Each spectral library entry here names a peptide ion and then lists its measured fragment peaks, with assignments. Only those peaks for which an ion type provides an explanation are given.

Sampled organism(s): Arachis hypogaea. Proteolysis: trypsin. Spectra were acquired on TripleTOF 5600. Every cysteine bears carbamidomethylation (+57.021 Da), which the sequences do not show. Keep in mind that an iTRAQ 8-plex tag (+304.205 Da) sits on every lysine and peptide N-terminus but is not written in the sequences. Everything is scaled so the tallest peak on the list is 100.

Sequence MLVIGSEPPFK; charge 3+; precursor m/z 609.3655
(408.259, 13%) <a1>
(436.252, 94%) <b1>
(451.320, 54%) <y1>
(521.340, 19%) <a2>
(549.340, 100%) <b2>
(598.388, 39%) <y2>
(620.408, 8%) <a3>
(648.412, 93%) <b3>
(695.435, 24%) <y3>
(761.495, 13%) <b4>
(792.487, 48%) <y4>
(818.503, 7%) <b5>
(887.522, 6%) <b6-H2O>
(905.543, 6%) <b6>
(1016.586, 5%) <b7-H2O>
(1034.587, 6%) <b7>
Assignment confidence: 0.99